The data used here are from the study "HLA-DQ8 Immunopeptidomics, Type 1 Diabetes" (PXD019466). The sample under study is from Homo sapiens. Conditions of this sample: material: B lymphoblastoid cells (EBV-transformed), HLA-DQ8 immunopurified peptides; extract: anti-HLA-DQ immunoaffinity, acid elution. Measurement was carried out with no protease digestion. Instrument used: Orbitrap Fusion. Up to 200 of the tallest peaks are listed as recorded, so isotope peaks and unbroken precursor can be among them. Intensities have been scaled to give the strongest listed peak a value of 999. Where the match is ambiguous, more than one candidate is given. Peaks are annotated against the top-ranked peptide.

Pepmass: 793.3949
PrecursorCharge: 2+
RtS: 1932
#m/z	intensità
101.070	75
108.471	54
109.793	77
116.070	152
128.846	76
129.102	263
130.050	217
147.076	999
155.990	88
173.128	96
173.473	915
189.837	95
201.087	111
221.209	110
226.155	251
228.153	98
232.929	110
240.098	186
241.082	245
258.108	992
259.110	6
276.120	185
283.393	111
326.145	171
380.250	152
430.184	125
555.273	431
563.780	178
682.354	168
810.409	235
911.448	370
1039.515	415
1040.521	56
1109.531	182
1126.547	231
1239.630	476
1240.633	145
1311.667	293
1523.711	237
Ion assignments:
m/z 147.076: y1
m/z 276.120: y2
m/z 226.155: b2
m/z 682.354: b7
m/z 810.409: b9
m/z 1039.515: b11
m/z 1126.547: b12
m/z 563.780: b12^2
m/z 1239.630: b13
m/z 130.050: y1-NH3
m/z 258.108: y2-H2O
m/z 1109.531: b12-NH3
m/z 201.087: internal-AE
m/z 326.145: internal-PGGN
m/z 101.070: immonium Q
m/z 259.110: y2-H2O isotope
m/z 1040.521: b11 isotope
m/z 1240.633: b13 isotope
Best match: KPGGNVEGATQSLAEQ (confidence 0.99)
Chemical formula: C65H108N20O26
Precursor mass error: +0.6 ppm
Cleavages seen: 8 of 15
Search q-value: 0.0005
Neutral mass: 1584.775 Da